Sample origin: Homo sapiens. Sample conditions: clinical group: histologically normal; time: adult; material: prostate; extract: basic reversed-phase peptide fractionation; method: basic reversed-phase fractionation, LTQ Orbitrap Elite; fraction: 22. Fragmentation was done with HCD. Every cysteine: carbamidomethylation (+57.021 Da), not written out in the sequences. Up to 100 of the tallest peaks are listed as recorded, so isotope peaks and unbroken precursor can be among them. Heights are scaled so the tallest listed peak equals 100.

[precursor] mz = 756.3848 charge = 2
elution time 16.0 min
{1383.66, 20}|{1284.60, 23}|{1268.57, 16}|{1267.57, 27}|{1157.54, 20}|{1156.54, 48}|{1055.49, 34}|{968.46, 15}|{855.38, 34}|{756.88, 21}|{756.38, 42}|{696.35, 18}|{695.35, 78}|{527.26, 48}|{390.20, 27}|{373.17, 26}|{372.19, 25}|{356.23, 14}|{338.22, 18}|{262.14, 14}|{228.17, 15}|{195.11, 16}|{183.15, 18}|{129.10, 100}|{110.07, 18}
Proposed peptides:
#1 KVQTSLCPAHQDK	0.99
Modified residues: only the fixed ones
Elemental formula: C63H106N20O21S
Precursor error: -0.8 ppm
Cleavages seen: 10 of 12
Source protein: Semenogelin-1 (SEMG1, P04279)
Position in protein: 233-245
Organism: Homo sapiens
Measured neutral mass: 1510.755 Da
Order not shown by the fragments: P8-A9, D12-K13
Peak assignments: {"110.07": "H immonium", "129.10": "y1-H2O+", "228.17": "b2+", "262.14": "y2+", "338.22": "b3-H2O+", "356.23": "b3+", "372.19": "y3-H2O+", "373.17": "y3-NH3+", "390.20": "y3+", "527.26": "y4+", "695.35": "y6+", "696.35": "y6+ isotope", "756.38": "p++", "756.88": "p++ isotope", "855.38": "y7+", "968.46": "y8+", "1055.49": "y9+", "1156.54": "y10+", "1157.54": "y10+ isotope", "1267.57": "y11-NH3+", "1268.57": "y11-NH3+ isotope", "1284.60": "y11+", "1383.66": "y12+"}